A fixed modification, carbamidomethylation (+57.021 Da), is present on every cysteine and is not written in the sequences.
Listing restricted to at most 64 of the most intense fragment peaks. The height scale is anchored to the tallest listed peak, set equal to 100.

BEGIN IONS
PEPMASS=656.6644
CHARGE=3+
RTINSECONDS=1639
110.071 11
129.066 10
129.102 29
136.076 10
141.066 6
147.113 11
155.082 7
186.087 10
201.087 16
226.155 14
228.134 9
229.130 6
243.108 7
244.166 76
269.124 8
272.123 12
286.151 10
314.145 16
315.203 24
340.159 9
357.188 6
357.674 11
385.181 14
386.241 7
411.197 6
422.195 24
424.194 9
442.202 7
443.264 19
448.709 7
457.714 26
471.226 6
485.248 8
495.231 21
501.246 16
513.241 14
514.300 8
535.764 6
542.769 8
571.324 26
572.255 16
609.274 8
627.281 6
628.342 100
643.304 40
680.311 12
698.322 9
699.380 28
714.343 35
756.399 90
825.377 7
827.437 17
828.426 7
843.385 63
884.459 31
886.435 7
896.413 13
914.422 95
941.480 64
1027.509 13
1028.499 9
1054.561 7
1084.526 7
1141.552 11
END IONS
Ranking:
* KEDAGAAAEALGGAGAGGAGAAPK 0.99
Modifications: none
Theoretical neutral mass: 1966.9708 Da
Stretches of unproven order: K1-A7
Ion assignments: 628.34 -> y8; 914.42 -> b10; 756.40 -> y10; 244.17 -> y2; 941.48 -> y13; 843.39 -> b9; 643.30 -> b7; 714.34 -> b8; 884.46 -> y12; 129.10 -> y1-H2O; 699.38 -> y9; 457.71 -> b10++; 571.32 -> y7; 315.20 -> y3; 422.20 -> b9++; 443.26 -> y5; 827.44 -> y11; 201.09 -> int. AE; 226.16 -> y2-H2O; 1027.51 -> b11; 896.41 -> b10-H2O; 272.12 -> int. AAE; 147.11 -> y1; 357.67 -> b8++; 1141.55 -> b13; 186.09 -> int. GGA; 129.07 -> int. AG; 228.13 -> int. LGG; 542.77 -> b12++; 514.30 -> y6; 243.11 -> int. GGAG; 1054.56 -> y14; 448.71 -> b10-H2O++; 386.24 -> y4; 1084.53 -> b12; 825.38 -> b9-H2O

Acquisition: Recorded for this sample: run type: standard. Dissociation method: HCD. These are synthetic peptides, not a digest.